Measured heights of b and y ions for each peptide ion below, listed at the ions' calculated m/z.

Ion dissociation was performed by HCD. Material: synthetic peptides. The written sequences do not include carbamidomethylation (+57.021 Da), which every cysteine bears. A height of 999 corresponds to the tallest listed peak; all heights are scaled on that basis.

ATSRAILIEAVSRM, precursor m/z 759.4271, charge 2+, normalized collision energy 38
150.058   690 (y1)
173.092   342 (b2)
260.124   185 (b3)
357.219   193 (b7^2)
416.225   562 (b4)
478.282   292 (b9^2)
563.297   574 (y5)
684.902   506 (b13^2)
692.340   318 (y6)
713.430   444 (b7)
805.424   570 (y7)
826.515   354 (b8)
918.508   999 (y8)
955.557   914 (b9)
1026.594   674 (b10)
1031.592   467 (y9)
1102.629   802 (y10)
1125.663   299 (b11)

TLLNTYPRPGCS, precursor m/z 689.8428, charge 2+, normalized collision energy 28
106.050   2 (y1)
215.139   678 (b2)
266.081   18 (y2)
328.223   86 (b3)
337.158   13 (y6^2)
418.690   10 (y7^2)
420.155   87 (y4)
442.266   36 (b4)
543.314   37 (b5)
576.256   58 (y5)
582.777   9 (y10^2)
673.309   999 (y6)
706.377   7 (b6)
836.372   354 (y7)
937.420   318 (y8)
959.531   40 (b8)
1051.463   487 (y9)
1164.547   290 (y10)

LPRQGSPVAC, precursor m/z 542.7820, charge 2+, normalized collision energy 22
179.048   795 (y1)
250.086   923 (y2)
368.709   46 (b7^2)
418.243   144 (b8^2)
446.207   213 (y4)
453.761   410 (b9^2)
486.240   149 (y9^2)
639.357   265 (b6)
835.478   999 (b8)
874.420   51 (y8)
906.516   734 (b9)

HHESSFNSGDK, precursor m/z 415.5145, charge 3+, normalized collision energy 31
147.113   775 (y1)
202.587   94 (b3^2)
246.104   305 (b4^2)
262.140   92 (y2)
275.125   999 (b2)
289.620   84 (b5^2)
319.161   392 (y3)
404.168   286 (b3)
406.193   721 (y4)
520.236   919 (y5)
578.232   433 (b5)
667.305   274 (y6)
754.337   84 (y7)

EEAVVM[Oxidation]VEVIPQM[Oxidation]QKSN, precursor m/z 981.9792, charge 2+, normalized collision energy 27
259.092   12 (b2)
330.130   83 (b3)
348.188   52 (y3)
429.198   121 (b4)
476.246   14 (y4)
528.266   63 (b5)
623.282   42 (y5)
675.302   110 (b6)
767.884   15 (y13^2)
774.370   83 (b7)
848.393   999 (y7)
903.413   86 (b8)
961.477   177 (y8)
1002.481   182 (b9)
1060.546   70 (y9)
1115.565   137 (b10)
1189.588   123 (y10)
1288.657   82 (y11)
1435.692   75 (y12)
1534.760   47 (y13)